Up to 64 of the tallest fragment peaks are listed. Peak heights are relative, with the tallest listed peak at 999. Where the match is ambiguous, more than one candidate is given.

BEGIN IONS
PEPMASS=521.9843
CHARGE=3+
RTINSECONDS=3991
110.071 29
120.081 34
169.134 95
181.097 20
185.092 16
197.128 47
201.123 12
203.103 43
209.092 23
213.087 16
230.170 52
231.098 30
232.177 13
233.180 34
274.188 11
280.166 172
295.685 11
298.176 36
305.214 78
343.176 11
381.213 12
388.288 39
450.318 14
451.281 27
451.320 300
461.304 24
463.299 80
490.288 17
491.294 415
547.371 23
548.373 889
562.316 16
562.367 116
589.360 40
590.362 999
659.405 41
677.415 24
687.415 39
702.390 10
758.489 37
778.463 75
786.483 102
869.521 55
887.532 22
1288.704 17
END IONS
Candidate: (+304.21)-WVPVTEPK(+304.21) [99%]
Mods: a TMTpro tag on the N-terminus and a TMTpro tag on K8 | Calculated mass: 1562.9318 Da | Precursor mass error: -0.4 ppm | Explained intensity: 88% | Cleavages seen: 7 of 7 | Species: Rattus norvegicus
Marked peaks: internal VP-CO = 169.134, internal VP = 197.128, internal VT = 201.123, internal TE-CO = 203.103, internal TE-H2O = 213.087, internal TE = 231.098, internal PVT-H2O = 280.166, internal PVT = 298.176, cleaved tag = 305.214, y1 = 451.320, a1 = 463.299, b1 = 491.294, y2 = 548.373, a2 = 562.367, b2 = 590.362, y3-H2O = 659.405, y3 = 677.415, b3 = 687.415, a4 = 758.489, y4 = 778.463, b4 = 786.483, b5-H2O = 869.521, b5 = 887.532

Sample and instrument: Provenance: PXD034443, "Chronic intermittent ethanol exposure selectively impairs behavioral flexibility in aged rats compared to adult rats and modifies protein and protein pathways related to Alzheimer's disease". The sample was sourced from Rattus norvegicus. Proteolysis was carried out with trypsin. Note that the instrument was Q Exactive HF.